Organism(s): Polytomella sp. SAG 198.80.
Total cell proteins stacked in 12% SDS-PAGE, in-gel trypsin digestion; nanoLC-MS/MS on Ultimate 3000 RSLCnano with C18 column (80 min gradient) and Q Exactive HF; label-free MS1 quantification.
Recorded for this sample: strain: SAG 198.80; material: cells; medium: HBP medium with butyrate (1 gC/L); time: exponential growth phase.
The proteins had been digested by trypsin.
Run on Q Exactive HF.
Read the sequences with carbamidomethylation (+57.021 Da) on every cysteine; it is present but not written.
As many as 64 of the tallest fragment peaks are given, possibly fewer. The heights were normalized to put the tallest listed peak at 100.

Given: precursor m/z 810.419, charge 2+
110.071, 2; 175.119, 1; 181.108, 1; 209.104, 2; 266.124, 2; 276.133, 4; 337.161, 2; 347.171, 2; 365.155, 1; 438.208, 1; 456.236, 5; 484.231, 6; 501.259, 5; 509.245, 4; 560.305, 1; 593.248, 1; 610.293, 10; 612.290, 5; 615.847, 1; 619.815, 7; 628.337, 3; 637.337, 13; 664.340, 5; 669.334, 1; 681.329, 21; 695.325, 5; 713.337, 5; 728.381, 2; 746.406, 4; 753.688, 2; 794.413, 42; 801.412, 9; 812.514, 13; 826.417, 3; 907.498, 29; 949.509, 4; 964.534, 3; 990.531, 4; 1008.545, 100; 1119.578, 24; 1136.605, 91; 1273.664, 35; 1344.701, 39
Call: FQAHQTILATGGYGR, high
Mods: none
Theoretical neutral mass: 1618.8216 Da
Intensity explained: 91%
Cleavages seen: 10 of 14
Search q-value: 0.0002
From protein: Succinate dehydrogenase [ubiquinone] flavoprotein subunit, mitochondrial (PPAR00522_LOCUS1263, A0A7S0UQ10)
Measured neutral mass: 1618.823 Da
Order taken from the database: F1-Q2, G11-G14
Marked peaks:
110.071, 2 = Imm-H; 175.119, 1 = y(1); 181.108, 1 = internal AH-CO; 209.104, 2 = internal AH; 266.124, 2 = internal HQ; 276.133, 4 = b(2); 337.161, 2 = internal QAH; 347.171, 2 = b(3); 365.155, 1 = unassigned; 438.208, 1 = internal AHQT; 456.236, 5 = a(4); 484.231, 6 = b(4); 501.259, 5 = unassigned; 509.245, 4 = y(5); 560.305, 1 = unassigned; 593.248, 1 = unassigned; 610.293, 10 = y(6); 612.290, 5 = b(5); 615.847, 1 = unassigned; 619.815, 7 = unassigned; 628.337, 3 = y(12)-H2O 2+; 637.337, 13 = y(12) 2+; 664.340, 5 = y(13)-NH3 2+; 669.334, 1 = unassigned; 681.329, 21 = y(7); 695.325, 5 = b(6)-H2O; 713.337, 5 = b(6); 728.381, 2 = unassigned; 746.406, 4 = unassigned; 753.688, 2 = unassigned; 794.413, 42 = y(8); 801.412, 9 = parent-H2O 2+; 812.514, 13 = unassigned; 826.417, 3 = b(7); 907.498, 29 = y(9); 949.509, 4 = unassigned; 964.534, 3 = unassigned; 990.531, 4 = y(10)-H2O; 1008.545, 100 = y(10); 1119.578, 24 = y(11)-NH3; 1136.605, 91 = y(11); 1273.664, 35 = y(12); 1344.701, 39 = y(13)